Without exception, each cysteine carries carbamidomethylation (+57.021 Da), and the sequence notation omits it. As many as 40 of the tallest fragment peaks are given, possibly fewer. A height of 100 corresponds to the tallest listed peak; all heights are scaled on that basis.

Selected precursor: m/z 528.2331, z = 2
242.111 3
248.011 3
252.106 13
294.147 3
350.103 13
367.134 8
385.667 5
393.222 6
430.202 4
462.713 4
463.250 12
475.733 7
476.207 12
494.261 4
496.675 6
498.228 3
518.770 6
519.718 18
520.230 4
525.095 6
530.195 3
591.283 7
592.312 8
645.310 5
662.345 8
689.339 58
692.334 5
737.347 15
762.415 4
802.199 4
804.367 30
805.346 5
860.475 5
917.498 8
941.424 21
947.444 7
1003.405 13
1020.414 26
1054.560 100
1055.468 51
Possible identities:
1. NHDPTQGMR, probability 0.35
Peak labels: 252.106 b2 | 350.103 b3-NH3 | 367.134 b3 | 519.718 p-NH3^2+ | 689.339 y6 | 804.367 y7 | 941.424 y8 | 1055.468 p

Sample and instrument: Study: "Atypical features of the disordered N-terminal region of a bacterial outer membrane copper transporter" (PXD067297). The material is from Caulobacter vibrioides NA1000. Conditions of this sample: strain: NA1000; medium: PYE. Proteins were subjected to digestion with trypsin. What were the spectra measured on? timsTOF Pro.